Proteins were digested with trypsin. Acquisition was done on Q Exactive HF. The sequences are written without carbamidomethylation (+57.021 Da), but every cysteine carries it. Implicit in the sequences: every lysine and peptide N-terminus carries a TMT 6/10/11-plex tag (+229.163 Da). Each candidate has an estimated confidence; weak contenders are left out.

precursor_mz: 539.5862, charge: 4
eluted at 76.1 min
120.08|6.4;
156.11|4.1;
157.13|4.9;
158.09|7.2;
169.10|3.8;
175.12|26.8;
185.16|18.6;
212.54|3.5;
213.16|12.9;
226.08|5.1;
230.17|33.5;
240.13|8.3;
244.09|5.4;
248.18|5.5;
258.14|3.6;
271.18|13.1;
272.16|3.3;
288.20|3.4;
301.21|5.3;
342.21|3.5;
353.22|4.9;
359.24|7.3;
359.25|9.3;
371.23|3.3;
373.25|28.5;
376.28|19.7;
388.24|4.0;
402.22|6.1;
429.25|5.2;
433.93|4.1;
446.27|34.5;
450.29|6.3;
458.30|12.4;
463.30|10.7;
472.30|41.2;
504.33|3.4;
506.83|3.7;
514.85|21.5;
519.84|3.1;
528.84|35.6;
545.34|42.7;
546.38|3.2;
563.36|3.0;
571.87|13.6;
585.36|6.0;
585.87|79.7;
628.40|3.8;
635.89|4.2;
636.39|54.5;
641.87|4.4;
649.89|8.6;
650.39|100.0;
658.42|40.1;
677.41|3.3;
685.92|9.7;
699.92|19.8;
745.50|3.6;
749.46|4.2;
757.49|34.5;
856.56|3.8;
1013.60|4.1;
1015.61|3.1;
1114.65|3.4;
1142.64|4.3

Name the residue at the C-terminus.
Arginine, R.

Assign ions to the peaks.
  175.12 y1 +R
  288.20 y2 +I
  359.24 y3 +A
  446.27 y4 +S
  545.34 y5 +V
  658.42 y6 +I
  757.49 y7 +V
  856.56 y8 +V
  301.21 b1 +A
  388.24 b2 +S
  745.50 b3 +K
  373.25 b3++
  472.30 b5++ +PT
  528.84 b6++ +L
  585.87 b7++ +N
  650.39 b8++ +E
  699.92 b9++ +V
  749.46 b10++ +V
  158.09 y1-NH3
  271.18 y2-NH3
  342.21 y3-NH3
  429.25 y4-NH3
  463.30 b5-H2O++
  519.84 b6-H2O++
  641.87 b8-NH3++
  185.16 VI-CO internal
  213.16 VI internal
  226.08 NE-H2O internal
  240.13 VSA-H2O internal
  244.09 NE internal
  258.14 VSA internal
  272.16 SAI internal
  371.23 IVSA internal
  230.17 cleaved tag

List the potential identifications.
ASKPTLNEVVIVSAIR
ID confidence: confident

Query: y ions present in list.
y1, y2, y3, y4, y5, y6, y7 and y8.

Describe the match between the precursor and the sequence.
The calculated m/z comes out at 539.5858, for an error of +0.7 ppm.